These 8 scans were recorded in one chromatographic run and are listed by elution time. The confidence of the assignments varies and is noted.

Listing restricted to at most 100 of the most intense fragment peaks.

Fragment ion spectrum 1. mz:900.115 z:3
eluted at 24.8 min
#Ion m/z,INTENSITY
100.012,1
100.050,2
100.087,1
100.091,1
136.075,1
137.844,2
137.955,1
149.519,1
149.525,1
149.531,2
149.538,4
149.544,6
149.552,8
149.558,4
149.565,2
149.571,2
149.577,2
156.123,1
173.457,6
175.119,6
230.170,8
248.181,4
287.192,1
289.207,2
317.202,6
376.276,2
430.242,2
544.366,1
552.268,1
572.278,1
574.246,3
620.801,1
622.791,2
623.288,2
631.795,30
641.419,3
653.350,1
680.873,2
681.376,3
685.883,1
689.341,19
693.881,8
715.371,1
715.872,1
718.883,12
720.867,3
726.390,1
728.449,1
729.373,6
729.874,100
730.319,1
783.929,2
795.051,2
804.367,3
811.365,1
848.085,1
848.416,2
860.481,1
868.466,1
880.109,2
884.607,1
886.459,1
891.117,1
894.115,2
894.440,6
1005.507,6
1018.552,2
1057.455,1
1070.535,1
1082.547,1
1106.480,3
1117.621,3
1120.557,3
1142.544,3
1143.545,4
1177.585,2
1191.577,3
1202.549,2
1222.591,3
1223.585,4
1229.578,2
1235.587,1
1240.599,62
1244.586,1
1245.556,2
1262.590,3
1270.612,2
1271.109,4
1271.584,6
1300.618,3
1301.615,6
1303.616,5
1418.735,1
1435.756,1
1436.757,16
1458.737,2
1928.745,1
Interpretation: [+229.1629]-SPWSNK[+229.1629]YDPPLEDGAMPSAR with a sodium ion in place of a proton (+21.982 Da); the site is not settled - 0.40
Measured neutral mass: 2697.323 Da
Peak assignments:
m/z 136.075: imm. Y
m/z 175.119: y1
m/z 230.170: cleaved tag
m/z 289.207: a1
m/z 317.202: b1
m/z 430.242: y4
m/z 552.268: internal PPLED
m/z 572.278: y11 2+
m/z 620.801: y12 2+
m/z 689.341: y7
m/z 720.867: b8-H2O 2+
m/z 729.874: b8 2+
m/z 804.367: y8
m/z 894.115: parent-H2O 3+
m/z 894.440: parent-NH3 3+
m/z 1005.507: b13 2+
m/z 1143.545: y11
m/z 1191.577: y19 2+
m/z 1222.591: y12-H2O
m/z 1223.585: y12-NH3
m/z 1240.599: y12
m/z 1458.737: b8

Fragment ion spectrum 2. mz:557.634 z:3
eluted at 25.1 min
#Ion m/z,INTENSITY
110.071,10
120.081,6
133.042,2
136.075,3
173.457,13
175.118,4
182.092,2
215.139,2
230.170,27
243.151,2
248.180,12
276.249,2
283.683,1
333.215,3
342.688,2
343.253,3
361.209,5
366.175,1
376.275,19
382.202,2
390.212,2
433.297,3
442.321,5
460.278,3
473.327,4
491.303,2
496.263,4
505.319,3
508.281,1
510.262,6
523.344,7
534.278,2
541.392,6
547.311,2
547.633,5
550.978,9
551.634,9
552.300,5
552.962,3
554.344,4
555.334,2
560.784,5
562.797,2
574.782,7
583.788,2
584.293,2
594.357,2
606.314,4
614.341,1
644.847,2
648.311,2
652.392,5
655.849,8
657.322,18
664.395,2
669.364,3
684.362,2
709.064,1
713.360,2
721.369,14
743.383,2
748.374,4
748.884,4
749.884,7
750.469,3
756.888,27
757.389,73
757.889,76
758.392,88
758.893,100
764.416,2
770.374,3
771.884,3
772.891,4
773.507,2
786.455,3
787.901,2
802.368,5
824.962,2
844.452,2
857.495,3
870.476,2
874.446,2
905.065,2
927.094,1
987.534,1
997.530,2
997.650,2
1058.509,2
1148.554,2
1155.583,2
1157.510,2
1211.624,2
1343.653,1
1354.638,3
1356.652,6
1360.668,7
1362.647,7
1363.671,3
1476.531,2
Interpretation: [+229.1629]-MVSHLAEEFK[+229.1629] plus a sodium ion in place of a proton (+21.982 Da), site not determined - 0.40
Measured neutral mass: 1669.880 Da
Peak assignments:
m/z 110.071: imm. H
m/z 120.081: imm. F
m/z 230.170: cleaved tag
m/z 333.215: a1
m/z 342.688: b4 2+
m/z 361.209: b1
m/z 376.275: y1
m/z 460.278: b2
m/z 510.262: b7 2+
m/z 523.344: y2
m/z 547.311: b3
m/z 551.634: parent-H2O 3+
m/z 562.797: y7 2+
m/z 574.782: b8 2+
m/z 606.314: y8 2+
m/z 648.311: b9 2+
m/z 652.392: y3
m/z 655.849: y9 2+
m/z 684.362: b4
m/z 874.446: y5
m/z 987.534: y6
m/z 1148.554: b8
m/z 1211.624: y8

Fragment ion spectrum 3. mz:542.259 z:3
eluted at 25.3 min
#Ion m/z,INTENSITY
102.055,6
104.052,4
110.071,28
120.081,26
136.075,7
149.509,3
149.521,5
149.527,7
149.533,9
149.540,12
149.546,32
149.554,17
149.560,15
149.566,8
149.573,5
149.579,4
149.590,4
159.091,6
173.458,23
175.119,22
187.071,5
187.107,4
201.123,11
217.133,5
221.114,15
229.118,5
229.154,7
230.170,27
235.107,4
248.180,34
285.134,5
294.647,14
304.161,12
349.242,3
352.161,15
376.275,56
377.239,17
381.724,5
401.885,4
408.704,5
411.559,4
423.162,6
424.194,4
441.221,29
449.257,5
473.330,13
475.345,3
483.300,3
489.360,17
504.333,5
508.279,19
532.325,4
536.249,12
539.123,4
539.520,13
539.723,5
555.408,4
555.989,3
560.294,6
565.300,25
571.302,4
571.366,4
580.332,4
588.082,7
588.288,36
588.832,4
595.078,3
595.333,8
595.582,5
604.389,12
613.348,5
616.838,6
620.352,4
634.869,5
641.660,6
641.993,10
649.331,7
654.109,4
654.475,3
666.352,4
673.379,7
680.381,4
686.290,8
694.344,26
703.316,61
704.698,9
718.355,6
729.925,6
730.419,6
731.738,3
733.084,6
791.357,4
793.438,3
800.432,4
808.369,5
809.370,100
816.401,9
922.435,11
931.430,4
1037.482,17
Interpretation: [+229.1629]-FMGEDLN[+0.9840]FHER - 0.99
Molecular formula: C69[13C]4H106N17[15N]O22S
Calculated monoisotopic mass: 1623.7554 Da
Backbone bonds with an ion: 10 of 10
Taxon: Homo sapiens
Measured neutral mass: 1623.755 Da
Peak assignments:
m/z 102.055: imm. E
m/z 104.052: imm. M
m/z 110.071: imm. H
m/z 120.081: imm. F
m/z 175.119: y1
m/z 187.071: internal GE
m/z 201.123: internal DL-CO
m/z 221.114: y3 2+
m/z 229.118: internal DL
m/z 230.170: cleaved tag
m/z 285.134: internal FH
m/z 294.647: y4 2+
m/z 304.161: y2
m/z 349.242: a1
m/z 352.161: y5 2+
m/z 377.239: b1
m/z 408.704: y6 2+
m/z 424.194: y3-NH3
m/z 441.221: y3
m/z 508.279: b2
m/z 565.300: b3
m/z 588.288: y4
m/z 666.352: a4
m/z 686.290: y5-NH3
m/z 694.344: b4
m/z 703.316: y5
m/z 791.357: b5-H2O
m/z 809.370: b5
m/z 816.401: y6
m/z 931.430: y7
m/z 1037.482: b7

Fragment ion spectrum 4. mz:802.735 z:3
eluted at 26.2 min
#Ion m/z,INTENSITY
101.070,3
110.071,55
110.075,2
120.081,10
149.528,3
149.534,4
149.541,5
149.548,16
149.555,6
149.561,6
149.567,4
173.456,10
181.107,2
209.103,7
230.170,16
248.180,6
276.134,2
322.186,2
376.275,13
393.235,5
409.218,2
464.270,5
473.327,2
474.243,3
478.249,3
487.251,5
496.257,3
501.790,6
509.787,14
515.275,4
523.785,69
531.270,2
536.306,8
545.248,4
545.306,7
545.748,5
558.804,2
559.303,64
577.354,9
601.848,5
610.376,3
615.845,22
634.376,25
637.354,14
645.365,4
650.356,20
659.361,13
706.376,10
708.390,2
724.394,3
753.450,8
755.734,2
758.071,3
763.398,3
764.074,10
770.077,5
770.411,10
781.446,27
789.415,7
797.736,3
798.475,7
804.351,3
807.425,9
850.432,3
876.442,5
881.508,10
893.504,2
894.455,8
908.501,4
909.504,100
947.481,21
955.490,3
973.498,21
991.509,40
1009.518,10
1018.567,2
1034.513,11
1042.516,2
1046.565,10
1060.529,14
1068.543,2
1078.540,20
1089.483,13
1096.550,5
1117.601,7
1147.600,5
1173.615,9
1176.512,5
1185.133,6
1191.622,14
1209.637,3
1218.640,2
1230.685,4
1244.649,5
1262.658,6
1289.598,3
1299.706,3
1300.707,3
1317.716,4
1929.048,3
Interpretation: [+229.1629]-YALGFQHALSPSTS[+79.9663]TC[+57.0215]K[+229.1629] - 0.90 or [+229.1629]-YALGFQHALSPST[+79.9663]STC[+57.0215]K[+229.1629] - 0.05
Too few site-determining ions to place the modification firmly.
Molecular formula: C98[13C]8H167N24[15N]2O33PS
Calculated monoisotopic mass: 2405.1856 Da
Backbone bonds with an ion: 14 of 16
Taxon: Homo sapiens
Measured neutral mass: 2405.183 Da
Peak assignments for the first candidate:
m/z 101.070: imm. Q
m/z 110.071: imm. H
m/z 120.081: imm. F
m/z 181.107: internal HA-CO
m/z 209.103: internal HA
m/z 230.170: cleaved tag
m/z 276.134: internal FQ
m/z 322.186: internal HAL
m/z 376.275: y1
m/z 393.235: b1
m/z 409.218: internal HALS
m/z 464.270: b2
m/z 496.257: y7-H3PO4 2+
m/z 515.275: b7-NH3 2+
m/z 523.785: b7 2+
m/z 536.306: y2
m/z 545.248: y7 2+
m/z 545.748: y7 2+ iso1
m/z 559.303: b8 2+
m/z 577.354: b3
m/z 615.845: b9 2+
m/z 634.376: b4
m/z 637.354: y3
m/z 650.356: b10-H2O 2+
m/z 659.361: b10 2+
m/z 706.376: y4-H3PO4
m/z 753.450: a5
m/z 770.077: parent-H3PO4 3+
m/z 770.411: parent-H3PO4 3+ iso1
m/z 781.446: b5
m/z 804.351: y4
m/z 807.425: y5-H3PO4
m/z 881.508: a6
m/z 894.455: y6-H3PO4
m/z 909.504: b6
m/z 991.509: y7-H3PO4
m/z 1018.567: a7
m/z 1046.565: b7
m/z 1078.540: y8-H3PO4
m/z 1089.483: y7
m/z 1117.601: b8
m/z 1176.512: y8
m/z 1191.622: y9-H3PO4
m/z 1230.685: b9
m/z 1262.658: y10-H3PO4
m/z 1289.598: y9
m/z 1299.706: b10-H2O
m/z 1300.707: b10-H2O iso1
m/z 1317.716: b10

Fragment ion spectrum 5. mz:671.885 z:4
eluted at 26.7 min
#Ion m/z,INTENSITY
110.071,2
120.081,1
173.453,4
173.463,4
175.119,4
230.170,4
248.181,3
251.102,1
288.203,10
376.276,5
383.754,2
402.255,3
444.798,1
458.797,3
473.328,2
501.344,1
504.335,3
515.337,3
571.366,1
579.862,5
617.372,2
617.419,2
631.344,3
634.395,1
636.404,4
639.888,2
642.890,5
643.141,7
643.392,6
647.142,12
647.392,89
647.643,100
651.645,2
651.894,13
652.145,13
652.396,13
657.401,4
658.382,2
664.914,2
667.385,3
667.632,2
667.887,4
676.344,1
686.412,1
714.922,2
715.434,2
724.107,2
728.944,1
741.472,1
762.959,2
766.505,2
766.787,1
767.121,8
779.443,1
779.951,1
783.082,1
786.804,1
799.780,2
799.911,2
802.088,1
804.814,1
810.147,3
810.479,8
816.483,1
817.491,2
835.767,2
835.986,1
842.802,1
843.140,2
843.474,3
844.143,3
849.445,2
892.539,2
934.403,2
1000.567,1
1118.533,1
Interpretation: [+229.1629]-K[+229.1629]SELIELGQSK[+229.1629]S[+79.9663]SLELR - 0.50 or [+229.1629]-K[+229.1629]SELIELGQS[+79.9663]K[+229.1629]SSLELR - 0.30 or [+229.1629]-K[+229.1629]SELIELGQSK[+229.1629]SS[+79.9663]LELR - 0.15
Too few site-determining ions to place the modification firmly.
Taxon: Homo sapiens
Measured neutral mass: 2683.511 Da
Peak assignments for the first candidate:
m/z 175.119: y1
m/z 230.170: cleaved tag
m/z 288.203: y2
m/z 402.255: b3 2+
m/z 458.797: b4 2+
m/z 515.337: b5 2+
m/z 579.862: b6 2+
m/z 634.395: b11 3+
m/z 636.404: b7 2+
m/z 647.392: parent-H3PO4 4+
m/z 647.643: parent-H3PO4 4+ iso1
m/z 658.382: y10-H3PO4 2+
m/z 664.914: b8 2+
m/z 667.385: parent-H2O 4+
m/z 667.632: parent-NH3 4+
m/z 667.887: parent-NH3 4+ iso1
m/z 714.922: y11-H3PO4 2+
m/z 728.944: b9 2+
m/z 779.443: y12-H3PO4 2+
m/z 779.951: y12-H3PO4 2+ iso1
m/z 799.780: b15 3+
m/z 835.986: y13-H3PO4 2+
m/z 1000.567: y16-H3PO4 2+

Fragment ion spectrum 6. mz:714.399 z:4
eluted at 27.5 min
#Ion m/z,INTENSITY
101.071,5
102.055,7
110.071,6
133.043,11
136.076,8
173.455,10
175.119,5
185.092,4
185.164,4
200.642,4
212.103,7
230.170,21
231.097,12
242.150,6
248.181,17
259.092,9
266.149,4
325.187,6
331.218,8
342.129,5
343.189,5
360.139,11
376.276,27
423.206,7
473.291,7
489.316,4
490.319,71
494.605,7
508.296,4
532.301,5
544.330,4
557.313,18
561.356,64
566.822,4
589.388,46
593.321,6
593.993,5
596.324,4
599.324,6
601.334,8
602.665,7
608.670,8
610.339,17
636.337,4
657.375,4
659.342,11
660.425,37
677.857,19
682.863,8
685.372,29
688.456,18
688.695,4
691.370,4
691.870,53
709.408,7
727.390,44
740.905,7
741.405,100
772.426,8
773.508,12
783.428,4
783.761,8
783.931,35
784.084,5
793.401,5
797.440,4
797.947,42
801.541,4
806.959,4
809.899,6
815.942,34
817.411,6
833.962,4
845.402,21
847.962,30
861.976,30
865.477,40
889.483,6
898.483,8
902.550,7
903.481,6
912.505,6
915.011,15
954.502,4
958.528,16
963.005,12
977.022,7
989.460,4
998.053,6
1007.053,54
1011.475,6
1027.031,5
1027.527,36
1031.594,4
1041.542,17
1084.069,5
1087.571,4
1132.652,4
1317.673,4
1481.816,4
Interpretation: [+229.1629]-K[+229.1629]QGGSQ[+0.9840]SSYVLQTEELVANK[+229.1629] - 0.75
Measured neutral mass: 2853.567 Da
Peak assignments:
m/z 101.071: imm. Q
m/z 102.055: imm. E
m/z 136.076: imm. Y
m/z 230.170: cleaved tag
m/z 342.129: internal TEE-H2O
m/z 360.139: internal TEE
m/z 376.276: y1
m/z 473.291: y2-NH3
m/z 490.319: y2
m/z 544.330: y3-NH3
m/z 561.356: y3
m/z 566.822: b7 2+
m/z 601.334: b8-H2O 2+
m/z 610.339: b8 2+
m/z 660.425: y4
m/z 682.863: b9-H2O 2+
m/z 691.870: b9 2+
m/z 741.405: b10 2+
m/z 773.508: y5
m/z 797.947: b11 2+
m/z 861.976: b12 2+
m/z 902.550: y6
m/z 912.505: b13 2+
m/z 977.022: b14 2+
m/z 1031.594: y7
m/z 1041.542: b15 2+

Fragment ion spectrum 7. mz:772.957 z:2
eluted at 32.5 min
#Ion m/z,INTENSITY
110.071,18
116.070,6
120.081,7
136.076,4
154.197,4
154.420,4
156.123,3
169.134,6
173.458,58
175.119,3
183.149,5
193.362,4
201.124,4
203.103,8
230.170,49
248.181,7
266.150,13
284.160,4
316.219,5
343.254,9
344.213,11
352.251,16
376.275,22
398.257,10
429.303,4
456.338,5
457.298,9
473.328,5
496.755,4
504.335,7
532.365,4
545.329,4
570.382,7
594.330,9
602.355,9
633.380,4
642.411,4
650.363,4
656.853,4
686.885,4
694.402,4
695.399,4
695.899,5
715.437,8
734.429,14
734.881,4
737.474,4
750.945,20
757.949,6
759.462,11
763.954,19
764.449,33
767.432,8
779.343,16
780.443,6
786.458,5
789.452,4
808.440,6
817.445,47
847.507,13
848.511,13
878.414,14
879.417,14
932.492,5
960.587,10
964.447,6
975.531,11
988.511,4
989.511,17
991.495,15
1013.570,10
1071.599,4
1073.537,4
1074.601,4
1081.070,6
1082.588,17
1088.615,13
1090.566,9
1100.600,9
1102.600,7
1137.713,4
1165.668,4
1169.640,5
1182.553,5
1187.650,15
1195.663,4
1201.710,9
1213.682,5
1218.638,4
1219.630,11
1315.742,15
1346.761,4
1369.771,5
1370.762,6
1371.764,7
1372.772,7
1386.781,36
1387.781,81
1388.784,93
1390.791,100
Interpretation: [+229.1629]-NLLSETIFK[+229.1629] plus a sodium ion in place of a proton (+21.982 Da), site not determined - 0.40
Measured neutral mass: 1543.899 Da
Peak assignments:
m/z 120.081: imm. F
m/z 230.170: cleaved tag
m/z 316.219: a1
m/z 344.213: b1
m/z 376.275: y1
m/z 429.303: a2
m/z 457.298: b2
m/z 570.382: b3
m/z 737.474: y4
m/z 763.954: parent-H2O 2+
m/z 764.449: parent-NH3 2+
m/z 780.443: a5
m/z 808.440: b5
m/z 975.531: y6
m/z 1071.599: y7-NH3
m/z 1088.615: y7
m/z 1169.640: b8
m/z 1201.710: y8

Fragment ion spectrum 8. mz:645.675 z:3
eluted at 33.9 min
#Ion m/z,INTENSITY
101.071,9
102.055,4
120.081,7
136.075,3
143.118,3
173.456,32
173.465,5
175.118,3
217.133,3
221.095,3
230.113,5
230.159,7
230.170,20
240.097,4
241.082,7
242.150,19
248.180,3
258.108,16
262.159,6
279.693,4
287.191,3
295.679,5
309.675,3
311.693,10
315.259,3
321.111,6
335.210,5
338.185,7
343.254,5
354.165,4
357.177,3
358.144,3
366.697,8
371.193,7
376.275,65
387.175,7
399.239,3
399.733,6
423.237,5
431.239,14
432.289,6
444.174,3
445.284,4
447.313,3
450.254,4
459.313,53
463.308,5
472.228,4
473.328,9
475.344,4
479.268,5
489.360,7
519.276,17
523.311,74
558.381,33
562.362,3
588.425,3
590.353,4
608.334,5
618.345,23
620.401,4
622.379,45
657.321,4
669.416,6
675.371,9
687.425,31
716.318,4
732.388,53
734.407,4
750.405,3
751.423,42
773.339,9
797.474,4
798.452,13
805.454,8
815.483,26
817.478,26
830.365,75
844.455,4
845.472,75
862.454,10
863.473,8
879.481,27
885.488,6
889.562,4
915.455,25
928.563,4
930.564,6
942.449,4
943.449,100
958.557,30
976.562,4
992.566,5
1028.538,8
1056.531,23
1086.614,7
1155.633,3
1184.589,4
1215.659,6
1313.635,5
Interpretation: [+229.1629]-GYS[+79.9663]VGGLLQEVM[+15.9949]K[+229.1629] - 0.99
Molecular formula: C77[13C]8H142N17[15N]2O27PS
Calculated monoisotopic mass: 1933.9990 Da
Backbone bonds with an ion: 11 of 12
Taxon: Homo sapiens
Measured neutral mass: 1934.003 Da
Peak assignments:
m/z 101.071: imm. Q
m/z 102.055: imm. E
m/z 136.075: imm. Y
m/z 230.113: internal QE-CO
m/z 230.159: y2-CH4SO 2+
m/z 230.170: cleaved tag
m/z 240.097: internal QE-H2O
m/z 242.150: internal LQ
m/z 258.108: internal QE
m/z 262.159: y2 2+
m/z 279.693: y3-CH4SO 2+
m/z 287.191: b1
m/z 311.693: y3 2+
m/z 357.177: internal QEV
m/z 371.193: internal LQE
m/z 376.275: y1
m/z 431.239: y5-H2O 2+
m/z 450.254: b2
m/z 459.313: y2-CH4SO
m/z 519.276: b3-H3PO4
m/z 523.311: y2
m/z 558.381: y3-CH4SO
m/z 618.345: b4-H3PO4
m/z 622.379: y3
m/z 675.371: b5-H3PO4
m/z 687.425: y4-CH4SO
m/z 716.318: b4
m/z 732.388: b6-H3PO4
m/z 751.423: y4
m/z 773.339: b5
m/z 815.483: y5-CH4SO
m/z 830.365: b6
m/z 845.472: b7-H3PO4
m/z 862.454: y5-NH3
m/z 879.481: y5
m/z 915.455: a7
m/z 928.563: y6-CH4SO
m/z 943.449: b7
m/z 958.557: b8-H3PO4
m/z 992.566: y6
m/z 1028.538: a8
m/z 1056.531: b8
m/z 1086.614: b9-H3PO4
m/z 1184.589: b9
m/z 1215.659: b10-H3PO4
m/z 1313.635: b10

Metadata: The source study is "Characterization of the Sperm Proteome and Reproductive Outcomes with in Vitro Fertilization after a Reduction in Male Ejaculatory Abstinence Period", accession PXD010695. Species of origin: Homo sapiens. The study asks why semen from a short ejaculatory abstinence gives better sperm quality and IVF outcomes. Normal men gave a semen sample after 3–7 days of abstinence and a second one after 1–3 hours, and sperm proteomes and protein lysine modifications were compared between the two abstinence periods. Sample conditions: material: sperm from semen; clinical group: normal. The protease here was trypsin. Tandem mass spectra were obtained on Orbitrap Fusion by means of HCD fragmentation.